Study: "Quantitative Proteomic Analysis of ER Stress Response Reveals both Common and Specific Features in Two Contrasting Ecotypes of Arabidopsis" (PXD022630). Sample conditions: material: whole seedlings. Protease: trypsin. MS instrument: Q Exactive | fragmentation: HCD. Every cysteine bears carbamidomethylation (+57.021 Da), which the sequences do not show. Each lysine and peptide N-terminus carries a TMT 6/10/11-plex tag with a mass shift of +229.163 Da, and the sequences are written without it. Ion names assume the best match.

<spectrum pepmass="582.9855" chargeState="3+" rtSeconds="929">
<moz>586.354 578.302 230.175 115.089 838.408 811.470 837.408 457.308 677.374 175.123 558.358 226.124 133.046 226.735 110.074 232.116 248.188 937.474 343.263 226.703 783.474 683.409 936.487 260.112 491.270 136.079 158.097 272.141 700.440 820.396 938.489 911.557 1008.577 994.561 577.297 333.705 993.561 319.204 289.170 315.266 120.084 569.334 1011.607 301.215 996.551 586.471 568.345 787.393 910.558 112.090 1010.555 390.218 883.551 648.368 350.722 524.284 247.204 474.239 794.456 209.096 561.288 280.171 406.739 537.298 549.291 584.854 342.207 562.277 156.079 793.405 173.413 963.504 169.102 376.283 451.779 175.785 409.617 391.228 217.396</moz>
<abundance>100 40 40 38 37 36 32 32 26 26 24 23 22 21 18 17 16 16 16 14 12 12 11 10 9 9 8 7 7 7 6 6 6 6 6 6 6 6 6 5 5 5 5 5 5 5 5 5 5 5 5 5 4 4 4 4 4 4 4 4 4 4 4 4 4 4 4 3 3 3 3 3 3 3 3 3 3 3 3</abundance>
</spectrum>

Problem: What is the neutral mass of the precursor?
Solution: Neutral mass: 1745.935 Da; formula: (m/z − 1.00728) × 3.

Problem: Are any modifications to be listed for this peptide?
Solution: No modifications to list.

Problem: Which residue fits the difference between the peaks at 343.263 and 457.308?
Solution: The observed gap, 114.045, agrees with the residue mass of asparagine (N), 114.043.

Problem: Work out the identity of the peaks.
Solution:
y_1 +R 175.12
y_2 +N 289.17
y_3 +T 390.22
y_4 +T 491.27
y_5 +S 578.30
y_6 +V 677.37
y_7 +C 837.41
y_8 +V 936.49
b_1 +L 343.26
b_2 +N 457.31
b_3 +E 586.35
b_4 +P 683.41
b_5 +Q 811.47
y_1-17 158.10
y_2-17 272.14
y_4-17 474.24
b_3-18 568.35
a_1 315.27
a_3 558.36
a_5 783.47
PQ internal 226.12
VC-28 internal 232.12
VC internal 260.11
immonium R-17 112.09
immonium C(cam) 133.05
tag ion 230.18

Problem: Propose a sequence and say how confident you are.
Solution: LNEPQVCVSTTNR
Probability correct: 0.99

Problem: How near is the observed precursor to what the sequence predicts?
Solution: Since the calculated m/z is 582.9717, the error works out to +23.6 ppm.

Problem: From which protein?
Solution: 3-isopropylmalate dehydratase large subunit, chloroplastic (IIL1, Q94AR8), residues 459 to 471 (not unique: other genes encoding it, 3).

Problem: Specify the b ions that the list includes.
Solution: b1, b2, b3, b4 and b5.

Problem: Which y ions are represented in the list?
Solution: y1, y2, y3, y4, y5, y6, y7 and y8.